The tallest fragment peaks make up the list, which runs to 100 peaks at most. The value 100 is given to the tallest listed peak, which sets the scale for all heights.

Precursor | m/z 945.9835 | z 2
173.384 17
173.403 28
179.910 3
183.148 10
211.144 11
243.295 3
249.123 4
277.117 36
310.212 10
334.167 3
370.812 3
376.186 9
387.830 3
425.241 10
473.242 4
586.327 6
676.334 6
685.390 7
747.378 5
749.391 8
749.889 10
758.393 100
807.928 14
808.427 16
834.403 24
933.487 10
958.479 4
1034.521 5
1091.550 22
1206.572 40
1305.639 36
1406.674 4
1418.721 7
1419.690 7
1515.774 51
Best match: FEVPIVDGTVSAQQWSK
Chance of being right: 99%
Modified residues: none; Molecular formula: C86H131N21O27; Calculated monoisotopic mass: 1889.9523 Da; Mass error: +0.1 ppm; Intensity explained: 87%; Bond coverage: 11 of 16; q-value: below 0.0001; Protein: Citrate synthase (aarA, A0A0D8FWD8); Protein positions: 16-32; Organism: Ferrimicrobium acidiphilum; Precursor neutral mass: 1889.952 Da
Explained peaks: {"y(14) 2+": 758.393, "y(14)": 1515.774, "y(11)": 1206.572, "b(2)": 277.117, "y(12)": 1305.639, "y(7)": 834.403, "y(10)": 1091.550, "y(15) 2+ M+1": 808.427, "y(15) 2+": 807.928, "int PI": 211.144, "int PI-CO": 183.148, "int PIVD": 425.241, "y(8)": 933.487, "y(14)-NH3 2+": 749.889, "int VPI": 310.212, "b(3)": 376.186, "y(14)-H2O 2+": 749.391, "y(13)": 1418.721, "b(6)": 685.390, "y(5)": 676.334, "b(5)": 586.327, "y(6)": 747.378, "y(9)": 1034.521, "b(4)": 473.242, "a(2)": 249.123, "b(9)": 958.479}

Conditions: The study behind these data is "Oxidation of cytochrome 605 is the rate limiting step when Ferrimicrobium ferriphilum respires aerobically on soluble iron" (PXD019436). Derived from Ferrimicrobium acidiphilum DSM 19497. Sample conditions: run type: fraction series; strain: DSM 19497; material: cells; fraction: basic reverse phase fraction 11. For digestion, trypsin was used. Instrument and fragmentation method: Orbitrap Fusion, HCD.